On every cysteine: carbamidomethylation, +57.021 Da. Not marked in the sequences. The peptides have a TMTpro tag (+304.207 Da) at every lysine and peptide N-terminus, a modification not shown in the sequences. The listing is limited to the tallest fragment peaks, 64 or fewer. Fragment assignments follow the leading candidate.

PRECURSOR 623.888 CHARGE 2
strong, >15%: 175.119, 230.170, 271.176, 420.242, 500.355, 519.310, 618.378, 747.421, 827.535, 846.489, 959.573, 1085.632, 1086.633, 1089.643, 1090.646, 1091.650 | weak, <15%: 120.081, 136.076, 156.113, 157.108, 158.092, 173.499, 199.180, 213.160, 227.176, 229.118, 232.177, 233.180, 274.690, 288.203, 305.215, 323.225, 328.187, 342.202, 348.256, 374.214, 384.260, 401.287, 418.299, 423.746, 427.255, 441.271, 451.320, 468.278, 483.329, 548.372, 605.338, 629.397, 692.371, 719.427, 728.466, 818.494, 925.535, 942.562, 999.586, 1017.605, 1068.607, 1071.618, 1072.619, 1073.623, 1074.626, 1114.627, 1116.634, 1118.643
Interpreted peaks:
y1	175.119
y2	288.203
y3	401.287
y4	500.355
y5	629.397
y6	728.466
y7	827.535
b1	420.242
b2	519.310
b3	618.378
b4	747.421
b5	846.489
b6	959.573
y1-H2O	157.108
y1-NH3	158.092
y2-NH3	271.176
y3-NH3	384.260
y4-NH3	483.329
a4	719.427
a5	818.494
LL-CO internal	199.180
VL internal	213.160
LL internal	227.176
VE internal	229.118
VVE internal	328.187
EVL internal	342.202
VVEV internal	427.255
VEVL internal	441.271
cleaved tag	305.215
First choice: DVVEVLLR (99%)
PTMs: only the fixed ones
Molecular formula: C50[13C]7H100N12[15N]2O16
Calculated monoisotopic mass: 1245.7617 Da
Bond coverage: 7 of 7
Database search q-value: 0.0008
Protein match: Ankyrin repeat and sterile alpha motif domain containing 1A (Anks1a, A0A8I6AJG9)
Residues: 91-98
Organism: Rattus norvegicus
Precursor neutral mass: 1245.761 Da

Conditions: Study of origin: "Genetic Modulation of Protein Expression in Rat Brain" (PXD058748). Origin (species): Rattus norvegicus. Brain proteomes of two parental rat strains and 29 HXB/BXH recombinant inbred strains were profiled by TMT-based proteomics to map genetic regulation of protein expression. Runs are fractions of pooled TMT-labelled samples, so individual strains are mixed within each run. Digestion of the proteins employed trypsin. MS2 spectra: HCD, acquired on Orbitrap Fusion.